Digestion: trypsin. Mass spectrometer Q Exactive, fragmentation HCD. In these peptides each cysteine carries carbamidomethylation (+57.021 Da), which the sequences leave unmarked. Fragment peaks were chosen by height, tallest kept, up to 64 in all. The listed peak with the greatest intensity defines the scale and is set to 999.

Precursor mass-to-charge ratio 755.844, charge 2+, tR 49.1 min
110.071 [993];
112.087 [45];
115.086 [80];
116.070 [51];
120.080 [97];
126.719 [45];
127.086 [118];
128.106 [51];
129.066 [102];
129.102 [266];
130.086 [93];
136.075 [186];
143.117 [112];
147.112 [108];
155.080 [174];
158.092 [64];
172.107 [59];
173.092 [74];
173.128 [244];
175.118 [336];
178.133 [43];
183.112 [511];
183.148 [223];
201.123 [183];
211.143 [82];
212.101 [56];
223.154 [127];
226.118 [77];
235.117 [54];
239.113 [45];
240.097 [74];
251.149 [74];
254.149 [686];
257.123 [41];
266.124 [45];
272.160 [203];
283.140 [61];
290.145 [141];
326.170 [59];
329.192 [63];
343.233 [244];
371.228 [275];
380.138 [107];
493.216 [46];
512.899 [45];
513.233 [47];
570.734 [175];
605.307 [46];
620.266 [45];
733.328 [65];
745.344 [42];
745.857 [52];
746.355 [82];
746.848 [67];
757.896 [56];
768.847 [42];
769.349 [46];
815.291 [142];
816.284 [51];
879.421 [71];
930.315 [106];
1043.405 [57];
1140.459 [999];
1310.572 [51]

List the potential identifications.
VTAVPLDSYCN[+0.9840]DR
Certainty: 0.98
Close rivals: none found

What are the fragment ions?
- 175.12: y1
- 290.15: y2
- 815.29: y6
- 930.32: y7
- 1043.41: y8
- 1140.46: y9
- 570.73: y9++
- 620.27: y10++
- 1310.57: y11
- 201.12: b2
- 272.16: b3
- 371.23: b4
- 158.09: y1-NH3
- 183.11: b2-H2O
- 254.15: b3-H2O
- 173.13: a2
- 343.23: a4
- 155.08: TA-H2O internal
- 173.09: TA internal
- 183.15: PL-CO internal
- 211.14: PL internal
- 326.17: PLD internal
- 112.09: immonium R-NH3
- 136.08: immonium Y

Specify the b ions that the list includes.
b2, b3 and b4.

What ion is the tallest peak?
Assignment for m/z 1140.459: y9, i.e. the last 9 residues (PLDSYCNDR), charge 1+.

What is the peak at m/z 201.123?
The ion at m/z 201.123 is b2, corresponding to the first 2 residues (VT), charge 1+.

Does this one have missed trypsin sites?
There are none.